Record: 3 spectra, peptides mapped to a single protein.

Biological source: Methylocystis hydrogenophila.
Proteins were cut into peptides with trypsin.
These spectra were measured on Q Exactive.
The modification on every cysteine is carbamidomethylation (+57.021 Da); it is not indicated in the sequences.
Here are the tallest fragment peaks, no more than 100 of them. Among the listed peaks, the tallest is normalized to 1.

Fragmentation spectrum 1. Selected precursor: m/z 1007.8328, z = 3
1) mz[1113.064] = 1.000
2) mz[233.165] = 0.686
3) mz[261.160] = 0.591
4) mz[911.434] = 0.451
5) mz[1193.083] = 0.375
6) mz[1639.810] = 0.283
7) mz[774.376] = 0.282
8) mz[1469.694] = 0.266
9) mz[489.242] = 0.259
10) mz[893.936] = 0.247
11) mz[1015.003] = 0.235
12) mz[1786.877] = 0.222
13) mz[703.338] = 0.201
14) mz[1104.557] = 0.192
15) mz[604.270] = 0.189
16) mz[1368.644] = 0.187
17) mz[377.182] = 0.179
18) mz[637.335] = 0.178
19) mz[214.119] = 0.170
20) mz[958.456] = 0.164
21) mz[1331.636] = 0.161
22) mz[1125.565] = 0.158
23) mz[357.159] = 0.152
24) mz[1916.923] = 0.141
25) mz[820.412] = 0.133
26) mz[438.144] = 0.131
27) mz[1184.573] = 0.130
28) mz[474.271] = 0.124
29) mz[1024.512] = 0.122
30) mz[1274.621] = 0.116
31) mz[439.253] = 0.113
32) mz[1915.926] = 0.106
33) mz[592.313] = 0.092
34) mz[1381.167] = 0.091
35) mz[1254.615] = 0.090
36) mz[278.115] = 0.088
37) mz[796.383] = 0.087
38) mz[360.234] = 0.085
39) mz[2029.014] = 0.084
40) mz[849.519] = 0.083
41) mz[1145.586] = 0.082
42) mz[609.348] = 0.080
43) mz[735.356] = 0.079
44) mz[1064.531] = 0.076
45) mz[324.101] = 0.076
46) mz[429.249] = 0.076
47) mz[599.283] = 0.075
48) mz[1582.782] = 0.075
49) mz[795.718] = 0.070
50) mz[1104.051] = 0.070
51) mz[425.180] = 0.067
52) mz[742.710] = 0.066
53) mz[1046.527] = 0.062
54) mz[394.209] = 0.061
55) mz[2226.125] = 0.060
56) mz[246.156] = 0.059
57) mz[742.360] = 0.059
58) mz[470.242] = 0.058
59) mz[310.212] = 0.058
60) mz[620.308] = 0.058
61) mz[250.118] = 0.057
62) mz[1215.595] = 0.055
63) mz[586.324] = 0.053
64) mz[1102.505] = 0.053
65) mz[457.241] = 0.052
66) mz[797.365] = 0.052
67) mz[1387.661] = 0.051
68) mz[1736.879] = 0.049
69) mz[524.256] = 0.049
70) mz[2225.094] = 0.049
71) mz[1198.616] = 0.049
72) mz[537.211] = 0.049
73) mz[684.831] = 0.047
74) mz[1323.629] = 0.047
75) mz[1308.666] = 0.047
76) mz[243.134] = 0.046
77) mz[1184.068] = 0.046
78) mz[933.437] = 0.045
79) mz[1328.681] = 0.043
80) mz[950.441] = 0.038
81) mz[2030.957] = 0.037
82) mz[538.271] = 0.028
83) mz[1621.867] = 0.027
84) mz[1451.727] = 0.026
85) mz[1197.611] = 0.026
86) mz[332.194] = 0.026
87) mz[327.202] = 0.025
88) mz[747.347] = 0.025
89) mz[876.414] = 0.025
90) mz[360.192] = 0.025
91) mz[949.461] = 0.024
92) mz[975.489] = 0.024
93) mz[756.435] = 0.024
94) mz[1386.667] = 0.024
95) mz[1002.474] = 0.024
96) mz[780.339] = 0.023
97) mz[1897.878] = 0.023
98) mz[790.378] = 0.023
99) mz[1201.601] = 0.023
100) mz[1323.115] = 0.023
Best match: FIVNYCPVLEFGLTNETIHAVDENAR
Posterior probability: 99%
Marked peaks: y2 (246.156), y3 (360.192), y4 (489.242), y5 (604.270), y6 (703.338), y7 (774.376), y8 (911.434), y9 (1024.512), y10 (1125.565), y11 (1254.615), y12 (1368.644), y12++ (684.831), y13 (1469.694), y13++ (735.356), y14 (1582.782), y15 (1639.810), y15++ (820.412), y16 (1786.877), y16++ (893.936), y17 (1915.926), y17++ (958.456), y18 (2029.014), y18++ (1015.003), y19++ (1064.531), y20 (2225.094), y20++ (1113.064), y21++ (1193.083), y22++ (1274.621), y24++ (1381.167), b2 (261.160), b3 (360.234), b4 (474.271), b5 (637.335), b6 (797.365), b23++ (1331.636), y17-H2O (1897.878), y17-H2O++ (949.461), y20-H2O++ (1104.051), y20-NH3++ (1104.557), y21-H2O++ (1184.068), y21-NH3++ (1184.573), b4-NH3 (457.241), b5-NH3 (620.308), b6-NH3 (780.339), b7-H2O (876.414), b8-H2O (975.489), b23-NH3++ (1323.115), a2 (233.165), int VN (214.119), int LE (243.134), int NY-CO (250.118), int NY (278.115), int PVL (310.212), int YC (324.101), int IVN (327.202), int CPV (357.159), int VNY (377.182), int NYC (438.144), int PVLE (439.253), int CPVL (470.242), int VNYC (537.211), int PVLEF (586.324), y17 M+1 (1916.923)

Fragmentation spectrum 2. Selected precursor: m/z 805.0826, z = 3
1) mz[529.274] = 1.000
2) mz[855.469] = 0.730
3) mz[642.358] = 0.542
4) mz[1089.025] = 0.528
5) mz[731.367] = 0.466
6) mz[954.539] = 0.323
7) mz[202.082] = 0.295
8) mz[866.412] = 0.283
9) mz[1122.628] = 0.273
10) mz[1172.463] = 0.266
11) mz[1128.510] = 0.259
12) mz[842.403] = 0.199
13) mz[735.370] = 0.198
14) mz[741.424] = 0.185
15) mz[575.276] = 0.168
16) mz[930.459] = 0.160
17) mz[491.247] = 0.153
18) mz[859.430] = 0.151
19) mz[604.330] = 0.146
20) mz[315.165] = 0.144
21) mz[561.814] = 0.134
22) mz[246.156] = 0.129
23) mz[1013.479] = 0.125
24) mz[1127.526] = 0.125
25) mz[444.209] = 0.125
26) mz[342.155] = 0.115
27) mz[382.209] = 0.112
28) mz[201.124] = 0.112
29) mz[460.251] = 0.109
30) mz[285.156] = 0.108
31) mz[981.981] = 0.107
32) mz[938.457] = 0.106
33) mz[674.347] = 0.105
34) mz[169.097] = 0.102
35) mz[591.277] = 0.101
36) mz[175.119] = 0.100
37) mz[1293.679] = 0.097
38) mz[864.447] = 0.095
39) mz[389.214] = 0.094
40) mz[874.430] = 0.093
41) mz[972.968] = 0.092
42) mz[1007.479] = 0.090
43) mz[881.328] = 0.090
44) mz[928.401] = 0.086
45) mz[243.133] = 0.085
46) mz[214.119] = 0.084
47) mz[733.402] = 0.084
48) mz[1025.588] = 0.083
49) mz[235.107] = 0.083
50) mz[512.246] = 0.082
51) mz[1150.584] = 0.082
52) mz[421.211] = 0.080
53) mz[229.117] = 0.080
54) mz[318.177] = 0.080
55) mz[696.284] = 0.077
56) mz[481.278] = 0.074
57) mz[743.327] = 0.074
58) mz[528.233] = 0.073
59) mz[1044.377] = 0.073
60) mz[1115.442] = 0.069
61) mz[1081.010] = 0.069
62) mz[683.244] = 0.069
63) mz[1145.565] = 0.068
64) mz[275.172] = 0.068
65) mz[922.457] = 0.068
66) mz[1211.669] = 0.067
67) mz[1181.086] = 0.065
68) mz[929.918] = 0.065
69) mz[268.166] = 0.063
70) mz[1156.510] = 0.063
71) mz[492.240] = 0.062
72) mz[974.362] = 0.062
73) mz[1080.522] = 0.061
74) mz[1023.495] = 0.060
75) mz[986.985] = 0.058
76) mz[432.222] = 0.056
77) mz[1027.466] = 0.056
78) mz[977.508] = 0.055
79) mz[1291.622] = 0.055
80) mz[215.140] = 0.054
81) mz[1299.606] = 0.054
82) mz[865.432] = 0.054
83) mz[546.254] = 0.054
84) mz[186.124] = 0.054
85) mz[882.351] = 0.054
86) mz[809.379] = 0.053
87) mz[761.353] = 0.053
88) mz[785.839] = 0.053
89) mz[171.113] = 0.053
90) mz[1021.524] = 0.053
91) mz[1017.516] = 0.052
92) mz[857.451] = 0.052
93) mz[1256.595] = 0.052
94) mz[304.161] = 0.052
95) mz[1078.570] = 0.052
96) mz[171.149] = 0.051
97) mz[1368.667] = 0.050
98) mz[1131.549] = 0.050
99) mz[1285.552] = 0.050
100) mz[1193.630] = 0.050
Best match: SNLEFSTIDIGNPAVNVIPGEAR
Posterior probability: 99%
Marked peaks: y1 (175.119), y2 (246.156), y4 (432.222), y5 (529.274), y6 (642.358), y7 (741.424), y8 (855.469), y9 (954.539), y10 (1025.588), y11 (1122.628), y11++ (561.814), y13 (1293.679), b2 (202.082), b3 (315.165), b4 (444.209), b5 (591.277), b9 (1007.479), b12 (1291.622), y5-NH3 (512.246), b7-H2O (761.353), b8-H2O (874.430), int PAV (268.166), int IGN (285.156), int IGNP (382.209), int PAVNV (481.278)
Apparently also in the isolation window: GFHWNTANVEVLLHEQSVDIAQGVDAAGNK/4 at m/z 805.65, with y3 (318.177), b3 (342.155), y4 (389.214), y5 (460.251), b4 (528.233), y6 (575.276), y7 (674.347), y8 (731.367), b6 (743.327), y9 (859.430), b8 (928.401), y10 (930.459), b10 (1156.510), b12 (1368.667)

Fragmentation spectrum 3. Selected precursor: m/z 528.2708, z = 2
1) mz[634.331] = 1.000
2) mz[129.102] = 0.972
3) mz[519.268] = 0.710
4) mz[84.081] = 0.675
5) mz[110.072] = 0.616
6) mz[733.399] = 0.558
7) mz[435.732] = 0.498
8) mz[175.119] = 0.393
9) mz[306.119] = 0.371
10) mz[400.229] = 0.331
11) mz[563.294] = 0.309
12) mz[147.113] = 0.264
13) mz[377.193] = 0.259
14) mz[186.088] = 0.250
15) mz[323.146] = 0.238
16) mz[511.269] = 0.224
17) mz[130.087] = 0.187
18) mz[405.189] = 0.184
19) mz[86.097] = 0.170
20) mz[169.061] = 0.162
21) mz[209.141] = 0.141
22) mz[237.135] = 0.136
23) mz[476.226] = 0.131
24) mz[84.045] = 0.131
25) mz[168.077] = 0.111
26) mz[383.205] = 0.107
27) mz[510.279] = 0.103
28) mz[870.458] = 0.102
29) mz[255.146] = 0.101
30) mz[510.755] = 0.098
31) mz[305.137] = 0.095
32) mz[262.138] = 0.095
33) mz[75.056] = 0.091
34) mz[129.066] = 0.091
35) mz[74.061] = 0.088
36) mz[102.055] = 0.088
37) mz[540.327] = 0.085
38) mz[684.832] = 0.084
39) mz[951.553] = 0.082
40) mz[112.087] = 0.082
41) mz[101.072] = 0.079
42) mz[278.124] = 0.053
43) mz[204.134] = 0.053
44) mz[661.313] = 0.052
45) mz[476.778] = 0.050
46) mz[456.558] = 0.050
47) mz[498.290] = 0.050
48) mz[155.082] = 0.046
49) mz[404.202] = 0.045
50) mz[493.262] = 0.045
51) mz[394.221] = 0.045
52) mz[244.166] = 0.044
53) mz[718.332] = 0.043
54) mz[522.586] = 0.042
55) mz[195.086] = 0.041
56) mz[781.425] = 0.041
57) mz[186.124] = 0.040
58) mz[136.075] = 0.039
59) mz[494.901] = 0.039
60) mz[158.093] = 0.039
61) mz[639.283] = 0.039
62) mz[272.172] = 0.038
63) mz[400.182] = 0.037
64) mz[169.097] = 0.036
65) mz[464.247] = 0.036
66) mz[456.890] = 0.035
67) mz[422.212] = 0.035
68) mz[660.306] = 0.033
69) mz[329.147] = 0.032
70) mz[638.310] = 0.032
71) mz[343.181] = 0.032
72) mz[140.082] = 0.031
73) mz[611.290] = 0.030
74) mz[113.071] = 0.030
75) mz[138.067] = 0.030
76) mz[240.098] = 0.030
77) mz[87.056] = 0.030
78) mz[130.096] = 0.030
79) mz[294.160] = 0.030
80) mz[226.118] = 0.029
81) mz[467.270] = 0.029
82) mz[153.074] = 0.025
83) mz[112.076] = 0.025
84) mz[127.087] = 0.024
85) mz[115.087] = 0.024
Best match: QGHVAYPQR
Posterior probability: 99%
Marked peaks: y1 (175.119), y3 (400.229), y4 (563.294), y5 (634.331), y6 (733.399), y7 (870.458), y7++ (435.732), y8++ (464.247), b2 (186.088), b3 (323.146), b4 (422.212), y3-NH3 (383.205), b2-H2O (168.077), b2-NH3 (169.061), b3-H2O (305.137), b3-NH3 (306.119), b4-H2O (404.202), b4-NH3 (405.189), b5-NH3 (476.226), b6-H2O (638.310), b6-NH3 (639.283), a1 (101.072), a2 (158.093), a4 (394.221), precursor-H2O++ (519.268), int GH (195.086), int HV-CO (209.141), int PQ (226.118), int HV (237.135), imm(Q-NH3) (84.045), imm(H) (110.072), imm(R-NH3) (112.087), imm(Y) (136.075)

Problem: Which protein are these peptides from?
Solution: Succinyl-diaminopimelate desuccinylase (dapE, A0ABX6EF82, Methylocystis rosea).

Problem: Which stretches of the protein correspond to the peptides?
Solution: QGHVAYPQR (198-206), SNLEFSTIDIGNPAVNVIPGEAR (236-258), FIVNYCPVLEFGLTNETIHAVDENAR (339-364).

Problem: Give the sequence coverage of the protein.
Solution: The coverage comes to 58 of 389 residues, or 15%.